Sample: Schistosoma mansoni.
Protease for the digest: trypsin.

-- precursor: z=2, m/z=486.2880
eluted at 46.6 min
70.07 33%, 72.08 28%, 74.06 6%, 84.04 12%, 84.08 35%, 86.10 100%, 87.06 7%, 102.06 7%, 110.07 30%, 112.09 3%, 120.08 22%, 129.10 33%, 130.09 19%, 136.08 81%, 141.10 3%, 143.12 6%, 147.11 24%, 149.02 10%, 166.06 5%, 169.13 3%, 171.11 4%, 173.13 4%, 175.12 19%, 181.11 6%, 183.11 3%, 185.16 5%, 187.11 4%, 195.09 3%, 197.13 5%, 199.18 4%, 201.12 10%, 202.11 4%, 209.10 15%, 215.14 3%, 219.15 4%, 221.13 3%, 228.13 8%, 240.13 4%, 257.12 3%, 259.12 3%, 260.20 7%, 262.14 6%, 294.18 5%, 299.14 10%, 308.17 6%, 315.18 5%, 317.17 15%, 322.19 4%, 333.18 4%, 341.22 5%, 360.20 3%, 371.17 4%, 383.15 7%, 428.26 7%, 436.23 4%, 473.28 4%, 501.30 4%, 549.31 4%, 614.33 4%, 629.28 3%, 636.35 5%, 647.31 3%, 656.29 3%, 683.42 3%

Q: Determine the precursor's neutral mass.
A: The neutral mass is 970.561 Da, from (m/z − 1.00728) × 2.

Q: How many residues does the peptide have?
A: The peptide is 8 residues long.

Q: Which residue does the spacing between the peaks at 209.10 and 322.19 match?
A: Difference 113.09, in line with leucine or isoleucine (L/I) (residue mass 113.08).

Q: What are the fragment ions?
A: 147.11 = y1+, 260.20 = y2+, 209.10 = b2+, 322.19 = b3+, 436.23 = b4+, 549.31 = b5+, 129.10 = y1-H2O+, 130.09 = y1-NH3+, 181.11 = a2+, 228.13 = internal LN, 341.22 = internal LNL, 84.08 = imm K-NH3, 86.10 = imm L/I, 87.06 = imm N, 110.07 = imm H, 136.08 = imm Y

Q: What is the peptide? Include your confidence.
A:
1. AHLNLYLK, probability 0.99